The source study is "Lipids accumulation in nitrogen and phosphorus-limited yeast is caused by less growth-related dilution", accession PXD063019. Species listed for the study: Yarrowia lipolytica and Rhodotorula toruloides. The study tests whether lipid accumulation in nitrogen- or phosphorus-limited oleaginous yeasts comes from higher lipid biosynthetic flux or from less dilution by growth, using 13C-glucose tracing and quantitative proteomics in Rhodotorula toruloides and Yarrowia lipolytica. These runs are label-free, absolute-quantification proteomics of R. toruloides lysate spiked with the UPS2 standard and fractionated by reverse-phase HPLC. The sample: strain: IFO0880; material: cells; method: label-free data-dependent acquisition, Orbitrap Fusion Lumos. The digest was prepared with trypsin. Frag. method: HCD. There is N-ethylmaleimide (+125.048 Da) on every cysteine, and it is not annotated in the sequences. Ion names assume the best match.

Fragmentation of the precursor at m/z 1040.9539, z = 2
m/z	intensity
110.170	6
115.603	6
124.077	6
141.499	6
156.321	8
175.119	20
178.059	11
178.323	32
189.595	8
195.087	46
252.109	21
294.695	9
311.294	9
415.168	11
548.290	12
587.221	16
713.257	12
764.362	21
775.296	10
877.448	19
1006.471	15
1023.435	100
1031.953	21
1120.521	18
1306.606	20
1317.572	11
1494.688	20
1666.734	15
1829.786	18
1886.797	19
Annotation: b2 (195.087); precursor-H2O^2+ (1031.953); b3 (252.109); y6 (764.362); y12 (1494.688); y10 (1306.606); y1 (175.119); y7 (877.448); y16 (1886.797); y9 (1120.521); y15 (1829.786); b6 (587.221); y14 (1666.734); y8 (1006.471); y4 (548.290); b12 (1317.572); b4 (415.168); b8 (775.296)
Match: GHGYGDSTWNEISEMLER (confidence 0.99)
Modifications: none; Chemical formula: C88H129N25O32S; Bonds covered: 11 of 17; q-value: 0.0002; Measured neutral mass: 2079.893 Da; Residues whose order the peaks leave open: G1-H2, G5-D6, S7-T8, S13-E14, M15-E17